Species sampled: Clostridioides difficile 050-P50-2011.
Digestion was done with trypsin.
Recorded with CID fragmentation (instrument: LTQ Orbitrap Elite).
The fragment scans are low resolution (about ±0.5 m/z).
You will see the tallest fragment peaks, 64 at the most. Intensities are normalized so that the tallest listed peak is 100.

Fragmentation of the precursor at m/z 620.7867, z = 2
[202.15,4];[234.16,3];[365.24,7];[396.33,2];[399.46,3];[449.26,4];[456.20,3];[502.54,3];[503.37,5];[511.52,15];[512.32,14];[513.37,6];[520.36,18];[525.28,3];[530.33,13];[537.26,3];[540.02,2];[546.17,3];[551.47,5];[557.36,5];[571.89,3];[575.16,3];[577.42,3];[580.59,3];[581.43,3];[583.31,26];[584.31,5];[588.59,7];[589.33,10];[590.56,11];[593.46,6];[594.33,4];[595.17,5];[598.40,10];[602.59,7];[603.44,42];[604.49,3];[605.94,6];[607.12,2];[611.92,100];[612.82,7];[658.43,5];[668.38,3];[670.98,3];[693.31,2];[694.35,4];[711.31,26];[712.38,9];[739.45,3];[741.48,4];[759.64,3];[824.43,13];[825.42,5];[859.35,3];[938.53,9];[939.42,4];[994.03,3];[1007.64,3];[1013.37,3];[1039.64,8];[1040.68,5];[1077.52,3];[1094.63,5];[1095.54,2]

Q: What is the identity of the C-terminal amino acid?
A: Lysine, K.

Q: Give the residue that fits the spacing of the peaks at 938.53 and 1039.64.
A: They sit 101.11 apart, and that matches threonine (T) (residue mass 101.05).

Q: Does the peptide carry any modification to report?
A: Yes; oxidation on M8.

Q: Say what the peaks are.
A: 611.92 -> prec-H2O²⁺, 711.31 -> y6, 583.31 -> y5, 520.36 -> y9²⁺, 511.52 -> y9-H2O²⁺, 824.43 -> y7, 530.33 -> b5, 938.53 -> y8, 1039.64 -> y9, 365.24 -> y3, 1094.63 -> b10, 1040.68 -> y9 iso1, 584.31 -> y5 iso1, 825.42 -> y7 iso1, 658.43 -> b6, 202.15 -> b2, 694.35 -> y6-NH3, 939.42 -> y8 iso1, 1077.52 -> b10-NH3, 859.35 -> b8-NH3, 1007.64 -> b9, 234.16 -> y2, 1095.54 -> b10 iso1, 693.31 -> y6-H2O

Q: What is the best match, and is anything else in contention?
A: {"SNTNLQAM(+15.99)MSK": "good", "SNTNLQAMM(+15.99)SK": "speculative"}
Localization is not certain.

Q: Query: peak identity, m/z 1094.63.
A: m/z 1094.63 is assigned as b10, that is, the first 10 residues (SNTNLQAMMS), charge 1+.

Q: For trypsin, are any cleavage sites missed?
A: None were missed.

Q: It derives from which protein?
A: Protease (SAMEA1710456_02292, A0AAX3H162), residues 75 to 85; number of other genes with the same peptide: 2.